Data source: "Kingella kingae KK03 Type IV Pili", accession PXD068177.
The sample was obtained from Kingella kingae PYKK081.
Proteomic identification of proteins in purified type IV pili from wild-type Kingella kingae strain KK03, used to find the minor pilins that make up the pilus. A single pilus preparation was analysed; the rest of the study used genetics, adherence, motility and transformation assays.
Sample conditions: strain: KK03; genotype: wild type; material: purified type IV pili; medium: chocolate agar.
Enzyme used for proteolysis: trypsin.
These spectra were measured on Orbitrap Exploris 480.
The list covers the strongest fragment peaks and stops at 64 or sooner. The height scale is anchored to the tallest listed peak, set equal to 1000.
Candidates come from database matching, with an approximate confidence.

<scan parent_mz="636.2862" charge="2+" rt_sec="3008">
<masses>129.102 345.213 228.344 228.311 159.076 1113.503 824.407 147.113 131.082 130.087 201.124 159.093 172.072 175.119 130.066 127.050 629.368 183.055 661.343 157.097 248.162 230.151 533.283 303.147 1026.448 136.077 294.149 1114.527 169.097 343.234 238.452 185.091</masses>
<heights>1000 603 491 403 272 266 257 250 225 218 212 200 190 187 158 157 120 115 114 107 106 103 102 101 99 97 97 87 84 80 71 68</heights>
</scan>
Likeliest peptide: SASSDYQAWTR
Confidence in the match: 99%
Precursor mass error: +0.0 ppm
Backbone bonds with an ion: 5 of 10
Protein's organism: Kingella kingae
Order taken from the database: S1-A2, S3-D5, A8-T10
Assigned peaks: 175.119 [y(1)+], 533.283 [y(4)+], 661.343 [y(5)+], 824.407 [y(6)+], 1113.503 [y(9)+], 159.076 [b(2)+], 131.082 [a(2)+], 136.077 [Y immonium], 159.093 [W immonium]